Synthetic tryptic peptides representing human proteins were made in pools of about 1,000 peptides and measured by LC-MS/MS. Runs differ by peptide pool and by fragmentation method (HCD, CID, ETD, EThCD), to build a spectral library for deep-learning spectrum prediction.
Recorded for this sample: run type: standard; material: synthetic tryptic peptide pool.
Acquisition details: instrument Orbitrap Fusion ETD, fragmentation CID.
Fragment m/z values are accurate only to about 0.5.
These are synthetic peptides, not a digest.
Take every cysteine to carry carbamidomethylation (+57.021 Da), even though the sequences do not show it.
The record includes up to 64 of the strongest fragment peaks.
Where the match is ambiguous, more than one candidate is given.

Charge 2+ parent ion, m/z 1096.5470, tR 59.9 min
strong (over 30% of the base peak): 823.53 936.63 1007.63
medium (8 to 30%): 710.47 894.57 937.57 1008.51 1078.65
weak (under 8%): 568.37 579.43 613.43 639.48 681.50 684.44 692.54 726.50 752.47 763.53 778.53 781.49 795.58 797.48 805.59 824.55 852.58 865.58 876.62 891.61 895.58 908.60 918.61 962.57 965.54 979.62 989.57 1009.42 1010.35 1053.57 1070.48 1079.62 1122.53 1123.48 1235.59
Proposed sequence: GDTQEAELLILDEFAVLCR - 85% or none of these - 15%
Elemental formula: C95H154N24O33S
Calculated mass: 2191.0831 Da
Precursor mass error: -1.7 ppm
Neutral mass: 2191.079 Da
Order taken from the database: G1-D12, E13-R19
Peak annotations:
m/z 894.57: y_7
m/z 1053.57: b_10-NH3
m/z 895.58: y_7 isotope